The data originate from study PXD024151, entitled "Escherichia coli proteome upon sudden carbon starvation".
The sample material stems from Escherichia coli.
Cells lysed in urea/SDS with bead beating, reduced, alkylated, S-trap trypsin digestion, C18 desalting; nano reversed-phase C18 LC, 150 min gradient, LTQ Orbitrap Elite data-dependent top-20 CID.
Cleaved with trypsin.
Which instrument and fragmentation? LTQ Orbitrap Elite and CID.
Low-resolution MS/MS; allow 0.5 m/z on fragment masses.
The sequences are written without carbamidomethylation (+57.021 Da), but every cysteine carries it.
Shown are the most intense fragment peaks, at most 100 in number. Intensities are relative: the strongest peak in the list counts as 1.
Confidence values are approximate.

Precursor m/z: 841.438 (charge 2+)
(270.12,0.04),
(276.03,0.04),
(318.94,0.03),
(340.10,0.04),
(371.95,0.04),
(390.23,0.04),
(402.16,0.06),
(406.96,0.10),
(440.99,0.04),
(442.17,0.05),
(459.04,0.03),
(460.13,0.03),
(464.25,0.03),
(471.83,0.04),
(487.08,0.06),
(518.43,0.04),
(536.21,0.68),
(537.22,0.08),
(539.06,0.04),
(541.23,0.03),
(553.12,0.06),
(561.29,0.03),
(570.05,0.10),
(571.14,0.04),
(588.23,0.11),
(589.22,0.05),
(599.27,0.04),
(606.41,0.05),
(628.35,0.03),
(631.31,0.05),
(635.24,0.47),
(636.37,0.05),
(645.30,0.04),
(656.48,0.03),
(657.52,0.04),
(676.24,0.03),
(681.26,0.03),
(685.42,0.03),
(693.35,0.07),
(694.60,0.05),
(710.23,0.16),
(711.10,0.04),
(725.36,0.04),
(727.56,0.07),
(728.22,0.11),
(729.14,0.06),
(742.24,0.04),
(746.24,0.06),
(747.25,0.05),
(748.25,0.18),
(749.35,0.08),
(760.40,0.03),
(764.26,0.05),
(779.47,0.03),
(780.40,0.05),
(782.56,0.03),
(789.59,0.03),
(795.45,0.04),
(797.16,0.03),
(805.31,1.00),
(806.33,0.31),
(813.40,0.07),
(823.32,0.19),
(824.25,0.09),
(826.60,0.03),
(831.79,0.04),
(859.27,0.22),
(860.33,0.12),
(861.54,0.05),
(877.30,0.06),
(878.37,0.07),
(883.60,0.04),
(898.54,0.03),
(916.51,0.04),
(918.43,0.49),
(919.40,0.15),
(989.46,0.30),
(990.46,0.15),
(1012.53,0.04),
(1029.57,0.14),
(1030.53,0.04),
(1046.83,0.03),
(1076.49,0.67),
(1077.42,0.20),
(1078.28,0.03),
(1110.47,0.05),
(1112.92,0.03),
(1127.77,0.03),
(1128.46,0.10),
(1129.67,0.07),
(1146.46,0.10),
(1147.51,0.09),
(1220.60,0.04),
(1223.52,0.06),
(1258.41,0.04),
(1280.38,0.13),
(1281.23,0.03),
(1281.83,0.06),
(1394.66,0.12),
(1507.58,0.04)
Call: TSVNGFSALGLVEMTR
Reliability: 0.99
PTMs: none
Elemental formula: C72H120N20O24S
Monoisotopic mass: 1680.8505 Da
Matched intensity: 66%
Backbone bonds with an ion: 13 of 15
Source protein: Ribonuclease G (rng, P0A9J2)
Residues: 375-390
Precursor neutral mass: 1680.861 Da
Order not fixed by the main ion series: T1-V3
Fragment matches: 270.12 b3-H2O | 276.03 y2 | 402.16 b4 | 406.96 y3 | 442.17 b5-NH3 | 459.04 b5 | 536.21 y4 | 537.22 y4 M+1 | 588.23 b6-H2O | 635.24 y5 | 636.37 y5 M+1 | 676.24 b7-NH3 | 693.35 b7 | 746.24 b8-H2O | 748.25 y6 | 749.35 y6 M+1 | 764.26 b8 | 805.31 y7 | 806.33 y7 M+1 | 859.27 b9-H2O | 877.30 b9 | 918.43 y8 | 919.40 y8 M+1 | 989.46 y9 | 990.46 y9 M+1 | 1029.57 b11-H2O | 1076.49 y10 | 1077.42 y10 M+1 | 1128.46 b12-H2O | 1146.46 b12 | 1147.51 b12 M+1 | 1223.52 y11 | 1394.66 y13 | 1507.58 b15